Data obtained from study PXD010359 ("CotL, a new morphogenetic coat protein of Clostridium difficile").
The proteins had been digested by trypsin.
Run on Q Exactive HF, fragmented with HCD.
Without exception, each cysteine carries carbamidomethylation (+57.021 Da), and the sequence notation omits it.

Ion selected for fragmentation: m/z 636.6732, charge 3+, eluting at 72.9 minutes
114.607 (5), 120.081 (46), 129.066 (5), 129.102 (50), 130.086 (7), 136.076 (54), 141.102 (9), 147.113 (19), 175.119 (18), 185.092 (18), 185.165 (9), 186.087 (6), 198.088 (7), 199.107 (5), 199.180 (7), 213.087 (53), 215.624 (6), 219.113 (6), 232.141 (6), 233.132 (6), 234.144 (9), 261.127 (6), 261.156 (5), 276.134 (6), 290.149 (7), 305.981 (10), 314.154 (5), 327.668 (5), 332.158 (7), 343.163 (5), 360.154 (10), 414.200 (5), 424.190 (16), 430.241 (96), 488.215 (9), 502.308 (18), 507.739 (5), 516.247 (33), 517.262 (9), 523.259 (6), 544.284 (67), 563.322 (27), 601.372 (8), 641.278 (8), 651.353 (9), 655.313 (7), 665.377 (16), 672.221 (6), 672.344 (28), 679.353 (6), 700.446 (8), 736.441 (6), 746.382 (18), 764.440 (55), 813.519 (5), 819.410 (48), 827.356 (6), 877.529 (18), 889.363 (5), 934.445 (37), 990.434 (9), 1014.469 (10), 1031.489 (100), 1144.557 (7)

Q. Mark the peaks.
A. 120.081 Imm-F; 136.076 Imm-Y; 175.119 y1; 185.092 internal-PD-CO; 199.107 internal-PT; 213.087 internal-PD; 215.624 y4++; 232.141 y2; 233.132 internal-M[+15.9949]I-CO; 261.127 internal-M[+15.9949]I; 276.134 internal-FQ; 327.668 y6-H2O++; 360.154 internal-PDF; 424.190 internal-M[+15.9949]IY; 430.241 y4; 488.215 internal-PDFQ; 502.308 b4; 507.739 y9-NH3++; 516.247 y9++; 523.259 internal-M[+15.9949]IYV; 544.284 y5; 601.372 b5-CH4SO; 655.313 y6-NH3; 665.377 b5; 672.344 y6; 736.441 a6; 764.440 b6; 813.519 b7-CH4SO; 819.410 y7; 877.529 b7; 934.445 y8; 1014.469 y9-NH3; 1031.489 y9; 1144.557 y10

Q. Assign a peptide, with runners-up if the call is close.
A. IKM[+15.9949]IYVIPDFQNPTGR
Estimated confidence: 99%
Lower-ranked matches: none